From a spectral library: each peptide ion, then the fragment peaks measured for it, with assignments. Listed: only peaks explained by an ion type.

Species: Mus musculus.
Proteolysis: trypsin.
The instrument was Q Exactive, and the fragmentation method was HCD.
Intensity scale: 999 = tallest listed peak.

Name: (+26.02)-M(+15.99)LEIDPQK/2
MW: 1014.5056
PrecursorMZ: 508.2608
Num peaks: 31
84.045 103 immonium E-H2O
84.081 311 immonium K-NH3
86.097 999 immonium L/I
88.040 42 immonium D
101.071 69 immonium Q
102.055 56 immonium E
104.053 170 immonium M
129.102 227 y1-H2O+
130.086 147 y1-NH3+
146.063 989 a1+
147.112 128 y1+
174.058 41 b1+
198.123 46 int. PQ-CO
201.123 473 int. ID-CO
215.138 60 int. LE-CO
226.118 373 int. PQ
229.118 83 int. ID
243.134 44 int. LE
258.145 69 y2-NH3+
259.147 430 a2+
269.131 72 b2-H2O+
275.171 83 y2+
287.142 194 b2+
354.213 37 y3-H2O+
372.224 878 y3+
416.184 63 b3+
487.250 112 y4+
600.335 103 y5+
711.369 59 y6-H2O+
729.376 237 y6+
842.461 92 y7+
How sure: good

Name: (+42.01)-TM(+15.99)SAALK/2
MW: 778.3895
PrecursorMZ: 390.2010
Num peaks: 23
60.045 62 immonium S
74.060 113 immonium T
84.081 758 immonium K-NH3
86.097 613 immonium L/I
116.070 694 a1+
129.102 895 y1-H2O+
130.086 687 y1-NH3+
147.112 999 y1+
212.102 85 int. SAA-H2O
227.102 196 b2-CH4SO+
230.113 489 int. SAA
242.185 71 y2-H2O+
260.196 385 y2+
273.089 262 b2-H2O+
331.233 254 y3+
343.196 65 int. SAAL
360.122 76 b3-H2O+
402.270 162 y4+
431.158 139 b4-H2O+
471.291 190 y5-H2O+
489.301 846 y5+
572.338 185 y6-CH4SO+
636.336 92 y6+
How sure: good

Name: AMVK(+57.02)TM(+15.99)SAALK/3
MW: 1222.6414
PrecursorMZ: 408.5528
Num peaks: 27
86.097 362 immonium L/I
104.053 203 immonium M
129.102 486 y1-H2O+
130.086 405 y1-NH3+
147.112 621 y1+
175.089 999 a2+
203.084 210 b2+
230.113 60 int. SAA
242.185 49 y2-H2O+
260.196 218 y2+
331.233 132 y3+
386.239 34 int. VK(+57.02)T
402.269 67 y4+
429.754 232 y8-CH4SO++
461.753 252 y8++
479.289 143 y9-CH4SO++
489.304 98 y5+
502.281 54 y9-H2O++
511.287 164 y9++
544.809 56 y10-CH4SO++
572.339 86 y6-CH4SO+
576.807 39 y10++
636.337 39 y6+
673.386 378 y7-CH4SO+
737.383 297 y7+
858.503 93 y8-CH4SO+
922.496 57 y8+
How sure: good

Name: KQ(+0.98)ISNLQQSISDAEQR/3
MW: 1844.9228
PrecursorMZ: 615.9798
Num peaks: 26
158.091 57 y1-NH3+
175.118 154 y1+
198.087 71 int. QS-H2O
216.097 52 int. QS
240.133 50 b2-H2O+
257.123 56 int. QQ
258.143 73 b2+
286.150 54 y2-NH3+
303.176 231 y2+
315.164 62 int. ISN
371.228 87 b3+
432.217 92 y3+
503.256 380 y4+
505.763 82 b9-H2O++
555.278 111 b5-NH3+
572.302 178 b5+
618.283 224 y5+
685.384 163 b6+
705.313 999 y6+
796.417 62 b7-NH3+
813.443 148 b7+
818.398 328 y7+
905.428 353 y8+
1010.518 112 b9-H2O+
1016.456 78 y9-NH3+
1033.488 113 y9+
How sure: good